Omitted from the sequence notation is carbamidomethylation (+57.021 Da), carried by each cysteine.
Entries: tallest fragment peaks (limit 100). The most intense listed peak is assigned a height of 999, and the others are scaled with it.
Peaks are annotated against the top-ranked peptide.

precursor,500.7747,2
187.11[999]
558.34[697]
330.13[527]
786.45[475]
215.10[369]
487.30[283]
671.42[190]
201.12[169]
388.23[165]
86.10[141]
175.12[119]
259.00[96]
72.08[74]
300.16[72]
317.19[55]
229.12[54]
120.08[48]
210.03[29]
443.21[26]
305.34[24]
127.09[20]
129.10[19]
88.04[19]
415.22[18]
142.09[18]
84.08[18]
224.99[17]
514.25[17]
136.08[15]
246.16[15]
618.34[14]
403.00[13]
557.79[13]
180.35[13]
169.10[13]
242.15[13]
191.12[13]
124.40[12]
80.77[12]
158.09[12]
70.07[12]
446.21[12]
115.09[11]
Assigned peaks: [(72.08, "imm. V"), (86.10, "imm. L/I"), (88.04, "a1"), (158.09, "y1-NH3"), (175.12, "y1"), (187.11, "a2"), (201.12, "internal DI-CO"), (215.10, "b2"), (229.12, "internal DI"), (242.15, "internal AVA"), (246.16, "y2"), (317.19, "y3"), (330.13, "b3"), (388.23, "y4"), (415.22, "a4"), (443.21, "b4"), (487.30, "y5"), (514.25, "b5"), (558.34, "y6"), (671.42, "y7"), (786.45, "y8")]
First choice: DVDIAVAAAR (prob. 99%)
Modifications: none
Formula: C42H73N13O15
Monoisotopic mass: 999.5349 Da
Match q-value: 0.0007
Source protein: Aldehyde dehydrogenase (BJF96_g7982, A0A2J8BVM0)
Species: Verticillium dahliae

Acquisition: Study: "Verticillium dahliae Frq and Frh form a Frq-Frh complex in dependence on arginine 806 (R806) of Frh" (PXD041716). In terms of species, the sample is from Verticillium dahliae JR2. Mycelia grown 2 days in simulated xylem medium in light; GFP-trap pull-down; chloroform-methanol extraction; trypsin digestion with RapiGest; StageTip cleanup; LC-MS/MS on Q Exactive HF (HCD); MaxQuant/Perseus label-free analysis. Recorded for this sample: strain: JR2; material: mycelium; medium: simulated xylem medium; time: 2 days; extract: GFP pull-down eluate. Proteolysis was carried out with trypsin. Spectrometer: Q Exactive HF. The peak lists were processed by MaxQuant, which moves fragments of known charge to their 1+ m/z.